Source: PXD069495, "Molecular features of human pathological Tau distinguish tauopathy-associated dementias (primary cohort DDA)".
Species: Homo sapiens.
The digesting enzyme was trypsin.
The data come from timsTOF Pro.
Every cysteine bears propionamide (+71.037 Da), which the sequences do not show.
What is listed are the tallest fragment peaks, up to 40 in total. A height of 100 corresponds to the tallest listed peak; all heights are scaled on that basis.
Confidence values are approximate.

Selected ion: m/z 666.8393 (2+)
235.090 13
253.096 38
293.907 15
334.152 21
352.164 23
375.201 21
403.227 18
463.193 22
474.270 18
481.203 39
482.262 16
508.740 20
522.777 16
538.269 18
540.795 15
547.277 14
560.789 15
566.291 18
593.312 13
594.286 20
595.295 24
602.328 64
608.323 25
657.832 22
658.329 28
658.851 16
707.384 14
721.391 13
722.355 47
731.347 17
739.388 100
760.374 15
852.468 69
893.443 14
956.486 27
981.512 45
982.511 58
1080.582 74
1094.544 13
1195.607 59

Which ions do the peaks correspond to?
375.20: y3 +AER, 474.27: y4 +V, 602.33: y5 +Q, 739.39: y6 +H, 852.47: y7 +L, 981.51: y8 +E, 1080.58: y9 +V, 540.80: y9++, 1195.61: y10 +D, 253.10: b2 +HD, 352.16: b3 +V, 481.20: b4 +E, 594.29: b5 +L, 731.35: b6 +H, 722.36: y6-NH3, 482.26: y8-H2O++, 334.15: b3-H2O, 463.19: b4-H2O, 566.29: a5, 657.83: parent-H2O++, 658.33: parent-NH3++

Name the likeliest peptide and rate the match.
HDVELHQVAER
Match confidence: high, 99%

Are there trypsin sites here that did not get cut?
No.